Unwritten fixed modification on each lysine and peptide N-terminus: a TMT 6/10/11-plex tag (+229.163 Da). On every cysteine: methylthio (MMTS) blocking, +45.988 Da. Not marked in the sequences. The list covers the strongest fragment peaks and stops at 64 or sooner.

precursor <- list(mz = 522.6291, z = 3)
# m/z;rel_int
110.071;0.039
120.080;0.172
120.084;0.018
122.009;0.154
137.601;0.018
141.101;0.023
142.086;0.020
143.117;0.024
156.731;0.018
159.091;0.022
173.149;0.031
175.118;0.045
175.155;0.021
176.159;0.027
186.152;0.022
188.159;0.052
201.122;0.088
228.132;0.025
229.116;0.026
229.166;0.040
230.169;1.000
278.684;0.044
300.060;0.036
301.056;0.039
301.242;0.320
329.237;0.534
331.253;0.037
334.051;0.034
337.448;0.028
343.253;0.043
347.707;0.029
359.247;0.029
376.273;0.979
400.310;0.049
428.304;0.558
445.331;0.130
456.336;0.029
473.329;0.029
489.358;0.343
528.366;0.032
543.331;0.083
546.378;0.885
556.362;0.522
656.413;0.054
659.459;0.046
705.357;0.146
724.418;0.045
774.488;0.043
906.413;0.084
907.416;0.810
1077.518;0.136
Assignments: {"376.273": "y1", "489.358": "y2", "546.378": "y3", "659.459": "y4", "774.488": "y5", "329.237": "b1", "428.304": "b2", "556.362": "b3", "705.357": "b4", "907.416": "b6", "1077.518": "b8", "359.247": "y1-17", "301.242": "a1", "400.310": "a2", "528.366": "a3", "201.122": "internal DL-28", "228.132": "internal VQ", "229.116": "internal DL", "230.169": "whole tag"}
Rank 1: VVQCSDLGLK
Confidence in the match: 99%
PTMs: only the fixed ones; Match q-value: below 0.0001; Measured neutral mass: 1564.865 Da

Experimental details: The study's record names Mus musculus and Rattus norvegicus. Proteins were subjected to digestion with trypsin. Which instrument? Q Exactive HF.